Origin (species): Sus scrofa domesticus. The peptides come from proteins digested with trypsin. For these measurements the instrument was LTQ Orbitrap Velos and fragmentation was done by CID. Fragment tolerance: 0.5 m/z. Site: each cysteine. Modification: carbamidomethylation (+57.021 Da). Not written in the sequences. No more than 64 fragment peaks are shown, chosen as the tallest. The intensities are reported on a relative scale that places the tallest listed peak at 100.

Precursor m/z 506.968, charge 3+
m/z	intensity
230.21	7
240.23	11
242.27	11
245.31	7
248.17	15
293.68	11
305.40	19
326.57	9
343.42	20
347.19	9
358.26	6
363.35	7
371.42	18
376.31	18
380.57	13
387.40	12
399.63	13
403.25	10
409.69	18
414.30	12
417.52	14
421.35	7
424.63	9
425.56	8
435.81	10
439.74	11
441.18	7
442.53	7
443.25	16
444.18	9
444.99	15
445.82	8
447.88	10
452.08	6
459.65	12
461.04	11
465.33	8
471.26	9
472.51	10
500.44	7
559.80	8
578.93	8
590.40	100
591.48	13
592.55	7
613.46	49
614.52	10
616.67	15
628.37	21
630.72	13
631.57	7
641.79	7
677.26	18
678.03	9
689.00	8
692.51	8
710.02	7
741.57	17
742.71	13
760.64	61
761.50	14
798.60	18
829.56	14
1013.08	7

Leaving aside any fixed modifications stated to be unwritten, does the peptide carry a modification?
No modifications to list.

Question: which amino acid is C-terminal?
The residue is lysine (K).

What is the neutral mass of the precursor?
First m/z − 1.00728, then × 3: 1517.882 Da.

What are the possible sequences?
1. EKLFLQGITLAGTK 99%

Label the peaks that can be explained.
y(2) = 248.17; y(3) = 305.40; y(4) = 376.31; y(5)²⁺ = 245.31; y(6) = 590.40; y(8) = 760.64; y(9)²⁺ = 444.99; b(3) = 371.42; b(8)²⁺ = 465.33; y(4)-H2O = 358.26; b(2)-H2O = 240.23; b(4)-H2O = 500.44; b(5)-H2O = 613.46; b(6)-H2O = 741.57; b(7)-H2O = 798.60; a(3) or y(7)-H2O²⁺ = 343.42; y(6) iso1 = 591.48; b(5)-H2O iso1 = 614.52; y(8) iso1 = 761.50

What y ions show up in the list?
y2, y3, y4, y5, y6, y8 and y9.

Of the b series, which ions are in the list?
b3 and b8.